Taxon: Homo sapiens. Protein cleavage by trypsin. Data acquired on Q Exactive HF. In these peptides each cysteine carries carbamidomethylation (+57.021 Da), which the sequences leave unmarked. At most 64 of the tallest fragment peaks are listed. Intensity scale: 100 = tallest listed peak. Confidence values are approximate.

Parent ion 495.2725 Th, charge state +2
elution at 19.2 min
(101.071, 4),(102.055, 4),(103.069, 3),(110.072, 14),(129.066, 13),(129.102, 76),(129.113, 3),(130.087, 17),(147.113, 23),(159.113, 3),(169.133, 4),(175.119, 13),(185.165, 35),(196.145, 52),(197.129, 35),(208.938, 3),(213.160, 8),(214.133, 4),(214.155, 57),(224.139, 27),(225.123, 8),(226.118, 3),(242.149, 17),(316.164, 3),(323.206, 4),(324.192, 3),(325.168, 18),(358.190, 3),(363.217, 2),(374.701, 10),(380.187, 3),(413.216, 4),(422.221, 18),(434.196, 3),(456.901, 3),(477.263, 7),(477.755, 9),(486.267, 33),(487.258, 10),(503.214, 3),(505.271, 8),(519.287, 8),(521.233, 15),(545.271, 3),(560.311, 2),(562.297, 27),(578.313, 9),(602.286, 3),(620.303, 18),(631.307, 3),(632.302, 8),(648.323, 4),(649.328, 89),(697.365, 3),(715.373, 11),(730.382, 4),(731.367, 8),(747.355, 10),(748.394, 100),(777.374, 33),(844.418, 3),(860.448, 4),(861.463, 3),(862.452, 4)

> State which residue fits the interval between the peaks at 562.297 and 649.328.
Delta = 87.031; match: serine (S) (residue mass 87.032).

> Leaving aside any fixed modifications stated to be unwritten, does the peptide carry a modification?
No reportable modification.

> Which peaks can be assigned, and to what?
y_7 748.394 | y_6 649.328 | y_1-H2O 129.102 | a_2 214.155 | int(IV-CO) 185.165 | prec-H2O++ 486.267 | b_2-H2O 224.139 | y_5 562.297 | y_1 147.113 | y_6++ 325.168 | b_8++ 422.221 | y_1-NH3 130.087 | b_2 242.149 | y_7++ 374.701 | y_4-H2O 487.258 | y_4 505.271 | y_6-NH3 632.302 | y_7-NH3 731.367 | int(IV) 213.160 | b_2-NH3 225.123 | b_8-H2O++ 413.216 | b_3-H2O 323.206 | y_7-H2O 730.382 | a_1 101.071 | y_6-H2O++ 316.164 | b_3-NH3 324.192 | y_5-NH3 545.271 | imm R 129.113

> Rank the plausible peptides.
{"QIVSGSRDK": "99%"}

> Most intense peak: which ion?
That's y_7 at m/z 748.394, in other words the last 7 residues (VSGSRDK), charge 1+.

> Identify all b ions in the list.
b2 and b8.